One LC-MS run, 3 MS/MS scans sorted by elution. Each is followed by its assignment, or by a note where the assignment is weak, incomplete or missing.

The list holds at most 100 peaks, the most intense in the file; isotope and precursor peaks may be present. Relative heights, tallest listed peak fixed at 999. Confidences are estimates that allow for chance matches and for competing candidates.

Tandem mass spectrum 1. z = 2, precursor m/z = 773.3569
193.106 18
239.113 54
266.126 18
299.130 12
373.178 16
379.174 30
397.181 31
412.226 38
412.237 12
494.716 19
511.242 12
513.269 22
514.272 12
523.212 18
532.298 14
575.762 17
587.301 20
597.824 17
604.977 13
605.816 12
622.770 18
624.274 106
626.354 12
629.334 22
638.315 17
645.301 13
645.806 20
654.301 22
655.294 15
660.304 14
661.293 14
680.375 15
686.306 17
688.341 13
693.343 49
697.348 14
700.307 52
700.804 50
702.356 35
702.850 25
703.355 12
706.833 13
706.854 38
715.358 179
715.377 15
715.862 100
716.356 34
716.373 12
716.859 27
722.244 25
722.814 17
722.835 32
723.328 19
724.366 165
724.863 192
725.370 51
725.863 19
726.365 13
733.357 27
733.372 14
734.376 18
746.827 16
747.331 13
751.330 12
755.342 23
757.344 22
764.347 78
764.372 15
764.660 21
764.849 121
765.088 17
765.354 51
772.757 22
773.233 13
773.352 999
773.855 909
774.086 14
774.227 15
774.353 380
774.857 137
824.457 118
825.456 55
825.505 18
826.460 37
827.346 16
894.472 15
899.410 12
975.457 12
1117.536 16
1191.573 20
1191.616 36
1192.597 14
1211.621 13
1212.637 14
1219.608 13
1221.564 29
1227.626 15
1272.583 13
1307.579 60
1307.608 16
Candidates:
1) THSAGTS(+79.97)PTITHQK	fairly high
2) THSAGT(+79.97)SPTITHQK	very low
Matched intensity: 71%
Cleavages seen: 8 of 13
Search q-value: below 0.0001
From protein: Insulin receptor substrate 1 (IRS1, P35568)
Species: Homo sapiens
Fragment ions under the best match: 773.352 is parent++ | 773.855 is parent++ M+1 | 774.353 is parent++ M+2 | 724.863 is parent-H3PO4++ M+1 | 724.366 is parent-H3PO4++ | 774.857 is parent++ M+3 | 764.849 is parent-NH3++ | 824.457 is y7+ | 624.274 is b7-H3PO4+ | 764.347 is parent-H2O++ | 825.456 is y7+ M+1 | 239.113 is b2+ | 700.307 is b13++ | 725.370 is parent-H3PO4++ M+2 | 765.354 is parent-NH3++ M+1 | 700.804 is b13++ M+1 | 412.226 is y3+ | 826.460 is y7+ M+2 | 722.835 is y13++ | 397.181 is b4+ | 379.174 is b4-H2O+ | 722.244 is b7+ | 654.301 is y12++ | 513.269 is y4+ | 645.806 is y12-H2O++ M+1 | 1307.608 is y12+ | 645.301 is y12-H2O++ | 626.354 is y5+ | 514.272 is y4+ M+1

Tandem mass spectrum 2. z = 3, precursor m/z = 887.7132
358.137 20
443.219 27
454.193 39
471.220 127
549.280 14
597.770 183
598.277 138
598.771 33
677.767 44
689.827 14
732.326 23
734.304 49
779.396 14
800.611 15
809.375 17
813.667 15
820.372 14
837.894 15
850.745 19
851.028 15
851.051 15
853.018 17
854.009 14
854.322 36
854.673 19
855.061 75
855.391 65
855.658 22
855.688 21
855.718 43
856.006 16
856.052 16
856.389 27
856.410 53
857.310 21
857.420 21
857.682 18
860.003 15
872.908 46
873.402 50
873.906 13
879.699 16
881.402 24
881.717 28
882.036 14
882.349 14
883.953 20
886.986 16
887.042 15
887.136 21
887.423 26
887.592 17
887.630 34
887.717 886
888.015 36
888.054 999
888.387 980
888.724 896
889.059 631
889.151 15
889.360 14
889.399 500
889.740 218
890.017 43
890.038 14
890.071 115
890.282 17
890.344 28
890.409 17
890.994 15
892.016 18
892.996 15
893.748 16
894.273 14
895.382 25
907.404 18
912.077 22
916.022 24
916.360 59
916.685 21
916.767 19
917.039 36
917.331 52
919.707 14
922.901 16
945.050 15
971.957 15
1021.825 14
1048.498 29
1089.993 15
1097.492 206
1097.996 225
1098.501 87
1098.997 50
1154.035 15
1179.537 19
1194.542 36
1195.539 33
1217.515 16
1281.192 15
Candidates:
1) HS(+79.97)PTSEPTPPGDALPPVSS(+79.97)PHTHR	low
2) HSPTS(+79.97)EPTPPGDALPPVSS(+79.97)PHTHR	very low
3) HS(+79.97)PTSEPTPPGDALPPVS(+79.97)SPHTHR	very low
4) HSPT(+79.97)SEPTPPGDALPPVSS(+79.97)PHTHR	very low
Fragment ions under the best match: 888.054 is parent+++ M+1 | 888.387 is parent+++ M+2 | 888.724 is parent+++ M+3 | 887.717 is parent+++ | 1097.492 is y9+ | 597.770 is y10++ | 598.277 is y10++ M+1 | 1098.501 is y9+ M+1 | 855.061 is parent-H3PO4+++ | 855.391 is parent-H3PO4+++ M+1 | 917.331 is b8+ | 873.402 is y16++ M+1 | 734.304 is b14++ | 872.908 is y16++ | 677.767 is b13++ | 855.718 is parent-H3PO4+++ M+2 | 1194.542 is y10+ | 1195.539 is y10+ M+1 | 881.717 is parent-H2O+++ | 856.052 is parent-H3PO4+++ M+3 | 971.957 is y18++ | 689.827 is y12++ | 873.906 is y16++ M+2

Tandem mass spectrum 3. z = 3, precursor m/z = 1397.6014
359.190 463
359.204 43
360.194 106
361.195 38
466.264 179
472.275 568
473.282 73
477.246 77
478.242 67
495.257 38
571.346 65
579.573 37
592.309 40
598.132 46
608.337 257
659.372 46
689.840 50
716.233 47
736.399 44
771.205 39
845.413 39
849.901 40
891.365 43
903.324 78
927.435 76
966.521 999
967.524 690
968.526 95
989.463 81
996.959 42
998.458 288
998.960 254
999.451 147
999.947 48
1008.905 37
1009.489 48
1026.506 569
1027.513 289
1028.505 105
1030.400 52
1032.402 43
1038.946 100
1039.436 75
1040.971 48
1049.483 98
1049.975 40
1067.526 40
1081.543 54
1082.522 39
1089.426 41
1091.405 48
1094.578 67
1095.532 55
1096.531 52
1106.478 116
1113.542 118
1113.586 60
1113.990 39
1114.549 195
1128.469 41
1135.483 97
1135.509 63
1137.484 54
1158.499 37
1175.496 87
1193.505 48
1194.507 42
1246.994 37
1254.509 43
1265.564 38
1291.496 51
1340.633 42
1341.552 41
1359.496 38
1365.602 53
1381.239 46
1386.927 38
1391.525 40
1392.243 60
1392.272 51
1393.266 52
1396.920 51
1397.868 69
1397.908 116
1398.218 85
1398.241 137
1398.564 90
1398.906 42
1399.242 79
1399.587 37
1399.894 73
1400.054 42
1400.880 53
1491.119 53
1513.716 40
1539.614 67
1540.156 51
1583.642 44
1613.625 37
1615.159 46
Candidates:
1) APTPVSASSEVSPESQEDSET(+79.97)PAEEDSGSEQPPNSVLPDK	very low
2) APTPVSASSEVSPESQEDSETPAEEDSGS(+79.97)EQPPNSVLPDK	very low
3) APTPVSASSEVSPESQEDS(+79.97)ETPAEEDSGSEQPPNSVLPDK	very low
4) APTPVSASSEVS(+79.97)PESQEDSETPAEEDSGSEQPPNSVLPDK	very low
Fragment ions under the best match: 966.521 is y9+ | 967.524 is y9+ M+1 | 1026.506 is b11+ | 472.275 is y4+ | 359.190 is y3+ | 1027.513 is b11+ M+1 | 998.458 is y19++ | 608.337 is internal PPNSVL | 998.960 is y19++ M+1 | 466.264 is b5+ | 1113.542 is b12+ | 360.194 is y3+ M+1 | 968.526 is y9+ M+2 | 989.463 is y19-H2O++ | 927.435 is b10+ | 473.282 is y4+ M+1 | 1094.578 is y10+ | 1539.614 is y28++ | 571.346 is y5+ | 1095.532 is b12-H2O+ | 1491.119 is y27++ | 1096.531 is b12-H2O+ M+1 | 1254.509 is y23++ | 849.901 is y16++ | 495.257 is internal PPNSV | 361.195 is y3+ M+2

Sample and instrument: Source species: Homo sapiens. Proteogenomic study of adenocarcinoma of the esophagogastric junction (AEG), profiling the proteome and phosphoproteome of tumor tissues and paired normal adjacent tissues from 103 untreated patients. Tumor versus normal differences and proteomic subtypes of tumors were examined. For digestion, trypsin was used. These spectra were measured on autoflex.